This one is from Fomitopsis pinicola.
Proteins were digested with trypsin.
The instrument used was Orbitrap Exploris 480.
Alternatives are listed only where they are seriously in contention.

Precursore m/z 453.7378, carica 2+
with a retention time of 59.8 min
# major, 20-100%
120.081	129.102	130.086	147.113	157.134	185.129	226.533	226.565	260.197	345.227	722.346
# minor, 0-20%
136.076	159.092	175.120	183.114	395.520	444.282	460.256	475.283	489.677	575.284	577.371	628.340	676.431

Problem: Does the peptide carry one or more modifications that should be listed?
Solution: No, nothing to report.

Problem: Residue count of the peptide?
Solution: Its length is 8 residues.

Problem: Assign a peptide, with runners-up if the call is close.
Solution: ALFDDLGR
Match probability: 99%
Other contenders: none found

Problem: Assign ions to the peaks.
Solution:
120.081 → Imm-F
157.134 → a2
175.120 → y1
185.129 → b2
345.227 → y3
460.256 → y4
575.284 → y5
722.346 → y6

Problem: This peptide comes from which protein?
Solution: Aldehyde dehydrogenase (FOMPIDRAFT_1033370, S8DP86, Fomitopsis schrenkii), residues 56 to 63 (not unique: other genes encoding it, 1).

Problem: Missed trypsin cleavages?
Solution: Missed sites: 0.

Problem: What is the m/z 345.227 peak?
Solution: Identity of m/z 345.227: y3 - the last 3 residues (LGR), charge 1+.

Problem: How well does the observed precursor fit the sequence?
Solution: The m/z should be 453.7376 in theory, so the error is +0.4 ppm.